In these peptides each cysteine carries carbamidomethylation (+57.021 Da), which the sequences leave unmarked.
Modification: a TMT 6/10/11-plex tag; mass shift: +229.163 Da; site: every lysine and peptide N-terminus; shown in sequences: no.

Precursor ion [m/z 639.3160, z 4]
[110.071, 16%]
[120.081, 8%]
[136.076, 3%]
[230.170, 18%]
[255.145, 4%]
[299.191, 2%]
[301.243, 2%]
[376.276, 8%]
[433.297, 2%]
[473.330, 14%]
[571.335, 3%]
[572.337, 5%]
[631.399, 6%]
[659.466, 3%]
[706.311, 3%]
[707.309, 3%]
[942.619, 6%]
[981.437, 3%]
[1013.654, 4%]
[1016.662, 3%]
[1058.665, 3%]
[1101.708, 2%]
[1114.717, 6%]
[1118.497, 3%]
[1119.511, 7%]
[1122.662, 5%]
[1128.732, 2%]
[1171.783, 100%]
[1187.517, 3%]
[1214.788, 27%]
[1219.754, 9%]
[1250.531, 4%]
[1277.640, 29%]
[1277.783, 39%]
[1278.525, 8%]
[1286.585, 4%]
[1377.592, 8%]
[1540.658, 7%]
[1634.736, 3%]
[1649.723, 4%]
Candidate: AEDSGEYHCVYHFVSAPK, fairly high, 90%
Modified residues: only the fixed ones | Chemical formula: C109[13C]8H170N26[15N]2O34S | Order not shown by the fragments: A1-Y7, H12-V14, S15-A16
Fragment assignments: tag ion at 230.17, Imm-H at 110.07, y2 at 473.33, b10 at 1377.59, b9 at 1278.53, y1 at 376.28, Imm-F at 120.08, b11 at 1540.66, y4 at 631.40, a9 at 1250.53, Imm-Y at 136.08, b8 at 1118.50, b7 at 981.44

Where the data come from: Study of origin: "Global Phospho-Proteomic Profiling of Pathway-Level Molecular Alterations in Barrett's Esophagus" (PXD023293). Sample source (organism): Homo sapiens. Experimental condition: material: esophageal biopsy; multiplexed: Barrett's esophagus, paired adjacent normal and non-Barrett's control biopsies. Enzyme: trypsin. The instrument was Q Exactive HF-X. The peak lists were processed by MaxQuant, which moves fragments of known charge to their 1+ m/z.